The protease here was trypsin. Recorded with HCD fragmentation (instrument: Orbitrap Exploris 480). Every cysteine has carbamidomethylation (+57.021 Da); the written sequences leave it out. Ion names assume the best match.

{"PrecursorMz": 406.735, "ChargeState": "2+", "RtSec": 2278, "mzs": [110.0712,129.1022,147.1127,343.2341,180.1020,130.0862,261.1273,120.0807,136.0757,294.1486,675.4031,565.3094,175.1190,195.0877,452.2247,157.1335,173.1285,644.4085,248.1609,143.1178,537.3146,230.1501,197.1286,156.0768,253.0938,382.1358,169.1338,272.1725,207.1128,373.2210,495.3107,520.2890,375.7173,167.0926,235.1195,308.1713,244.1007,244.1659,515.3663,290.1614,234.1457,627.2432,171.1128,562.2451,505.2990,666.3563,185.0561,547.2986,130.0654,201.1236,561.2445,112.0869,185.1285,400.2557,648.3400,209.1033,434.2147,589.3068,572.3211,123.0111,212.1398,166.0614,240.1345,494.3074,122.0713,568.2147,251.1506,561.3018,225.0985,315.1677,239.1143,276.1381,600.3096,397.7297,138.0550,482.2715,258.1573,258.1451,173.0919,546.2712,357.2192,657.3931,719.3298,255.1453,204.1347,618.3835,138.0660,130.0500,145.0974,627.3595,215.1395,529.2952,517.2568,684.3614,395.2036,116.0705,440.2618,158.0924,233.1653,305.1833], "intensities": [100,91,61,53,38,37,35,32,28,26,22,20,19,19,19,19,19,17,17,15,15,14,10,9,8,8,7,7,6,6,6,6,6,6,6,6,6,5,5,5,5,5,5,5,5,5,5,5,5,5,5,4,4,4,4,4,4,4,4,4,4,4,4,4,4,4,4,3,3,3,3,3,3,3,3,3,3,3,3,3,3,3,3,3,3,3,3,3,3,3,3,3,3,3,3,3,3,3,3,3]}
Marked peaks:
y(1)+ +K 147.1127
y(2)+ +T 248.1609
y(5)+ +SGL 505.2990
y(6)+ +L 618.3835
y(7)+ +G 675.4031
b(2)+ +HG 195.0877
b(3)+ +L 308.1713
b(4)+ +S 395.2036
b(5)+ +G 452.2247
b(6)+ +L 565.3094
b(7)+ +T 666.3563
y(1)-H2O+ 129.1022
y(1)-NH3+ 130.0862
y(2)-H2O+ 230.1501
y(3)-H2O+ 343.2341
y(4)-H2O+ 400.2557
y(4)-NH3++ 201.1236
y(7)-H2O+ 657.3931
b(3)-H2O+ 290.1614
b(5)-H2O+ 434.2147
b(6)-H2O+ 547.2986
b(7)-H2O+ 648.3400
a(2)+ 167.0926
a(6)+ 537.3146
prec-H2O++ 397.7297
internal-GL-CO 143.1178
internal-GL 171.1128
internal-LT-H2O 197.1286
internal-LT 215.1395
internal-GLS-H2O 240.1345
internal-GLS 258.1451
internal-GLSG 315.1677
Imm-H 110.0712
Sequence: HGLSGLTK (prob. 99%)
Modified residues: none
Calculated mass: 811.4552 Da
Neutral mass: 811.455 Da
Order taken from the database: none